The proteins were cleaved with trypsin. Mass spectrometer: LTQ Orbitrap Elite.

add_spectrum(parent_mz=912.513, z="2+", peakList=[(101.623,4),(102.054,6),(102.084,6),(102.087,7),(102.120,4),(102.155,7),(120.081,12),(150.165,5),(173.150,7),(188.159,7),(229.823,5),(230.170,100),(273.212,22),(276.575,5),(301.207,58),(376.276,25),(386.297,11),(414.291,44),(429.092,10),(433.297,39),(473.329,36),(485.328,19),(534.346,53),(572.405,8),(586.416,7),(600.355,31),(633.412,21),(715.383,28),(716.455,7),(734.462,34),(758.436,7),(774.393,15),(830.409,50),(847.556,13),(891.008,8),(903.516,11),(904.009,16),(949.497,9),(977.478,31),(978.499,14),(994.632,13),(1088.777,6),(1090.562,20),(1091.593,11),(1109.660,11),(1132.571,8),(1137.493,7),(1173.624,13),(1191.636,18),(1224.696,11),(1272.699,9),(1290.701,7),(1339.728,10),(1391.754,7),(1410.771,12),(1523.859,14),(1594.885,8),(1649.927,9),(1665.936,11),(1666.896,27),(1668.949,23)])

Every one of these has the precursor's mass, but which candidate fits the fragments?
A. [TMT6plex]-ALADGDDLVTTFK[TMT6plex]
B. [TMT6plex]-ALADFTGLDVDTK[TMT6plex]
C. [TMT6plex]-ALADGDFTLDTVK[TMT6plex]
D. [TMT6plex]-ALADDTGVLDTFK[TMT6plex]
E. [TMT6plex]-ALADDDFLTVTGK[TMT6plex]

It is E, [TMT6plex]-ALADDDFLTVTGK[TMT6plex].

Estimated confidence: 99%
Fragment matches: y1 (376.28) | y2 (433.30) | y3 (534.35) | y4 (633.41) | y5 (734.46) | b1 (301.21) | b2 (414.29) | b3 (485.33) | b4 (600.36) | b5 (715.38) | b6 (830.41) | b7 (977.48) | b8 (1090.56) | y5-H2O (716.46) | a1 (273.21) | a2 (386.30) | immonium F (120.08) | intact tag (230.17)